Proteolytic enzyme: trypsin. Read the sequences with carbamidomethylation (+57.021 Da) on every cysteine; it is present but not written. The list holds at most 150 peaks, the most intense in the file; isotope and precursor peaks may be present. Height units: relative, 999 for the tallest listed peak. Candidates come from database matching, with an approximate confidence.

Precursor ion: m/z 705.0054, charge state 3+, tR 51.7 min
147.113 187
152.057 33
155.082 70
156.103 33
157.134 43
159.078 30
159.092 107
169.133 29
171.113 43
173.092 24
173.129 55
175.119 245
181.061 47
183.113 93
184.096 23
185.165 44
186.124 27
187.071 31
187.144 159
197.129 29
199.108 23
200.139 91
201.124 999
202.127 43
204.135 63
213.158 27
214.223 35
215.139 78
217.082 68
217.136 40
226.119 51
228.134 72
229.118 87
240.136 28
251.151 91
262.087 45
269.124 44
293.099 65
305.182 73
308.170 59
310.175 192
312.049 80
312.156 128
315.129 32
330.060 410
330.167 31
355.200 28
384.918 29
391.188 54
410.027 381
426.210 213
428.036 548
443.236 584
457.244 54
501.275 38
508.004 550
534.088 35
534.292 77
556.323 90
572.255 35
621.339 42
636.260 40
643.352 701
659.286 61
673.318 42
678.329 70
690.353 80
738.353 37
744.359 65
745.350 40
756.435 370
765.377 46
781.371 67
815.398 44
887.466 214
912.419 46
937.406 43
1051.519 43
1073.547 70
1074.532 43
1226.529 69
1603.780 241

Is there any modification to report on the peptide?
No, there is none to report.

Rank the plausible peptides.
IHGLAECMQGEMISLPGNR 99%

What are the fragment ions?
175.119 y(1) | 251.151 b(2) | 269.124 PGN internal | 308.170 b(3) | 315.129 QGE internal | 355.200 SLPG internal | 391.188 b(7)++ | 426.210 y(4)-NH3 | 443.236 y(4) | 556.323 y(5) | 621.339 b(6) | 643.352 y(6) | 756.435 y(7) | 781.371 b(7) | 887.466 y(8) | 912.419 b(8) | 1073.547 y(10) | 1226.529 b(11)